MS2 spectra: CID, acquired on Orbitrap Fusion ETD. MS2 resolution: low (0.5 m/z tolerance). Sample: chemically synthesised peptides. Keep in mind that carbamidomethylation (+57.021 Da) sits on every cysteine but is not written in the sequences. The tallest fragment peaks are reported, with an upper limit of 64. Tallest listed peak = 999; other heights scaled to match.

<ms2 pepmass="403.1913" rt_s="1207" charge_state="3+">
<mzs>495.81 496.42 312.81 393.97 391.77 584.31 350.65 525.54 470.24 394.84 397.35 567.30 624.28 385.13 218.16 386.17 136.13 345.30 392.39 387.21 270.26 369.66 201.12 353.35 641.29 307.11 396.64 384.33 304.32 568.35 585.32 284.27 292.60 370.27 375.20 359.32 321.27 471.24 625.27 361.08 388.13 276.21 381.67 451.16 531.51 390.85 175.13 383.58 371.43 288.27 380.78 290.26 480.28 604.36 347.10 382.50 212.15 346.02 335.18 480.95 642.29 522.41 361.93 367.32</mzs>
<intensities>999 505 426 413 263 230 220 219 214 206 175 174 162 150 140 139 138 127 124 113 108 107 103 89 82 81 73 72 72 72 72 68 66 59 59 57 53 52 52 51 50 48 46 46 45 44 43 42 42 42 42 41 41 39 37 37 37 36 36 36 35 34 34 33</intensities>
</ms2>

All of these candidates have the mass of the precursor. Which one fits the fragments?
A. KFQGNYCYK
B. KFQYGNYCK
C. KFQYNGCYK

B

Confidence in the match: 98%
Interpreted peaks: 136.13 immonium Y, 276.21 b2, 292.60 y4^2, 307.11 y2, 312.81 b5^2, 321.27 y5^2, 369.66 b6^2, 397.35 precursor-18^3, 470.24 y3, 471.24 y3 iso1, 567.30 b4, 568.35 b4 iso1, 584.31 y4, 585.32 y4 iso1, 624.28 b5 or y5-17, 641.29 y5, 642.29 y5 iso1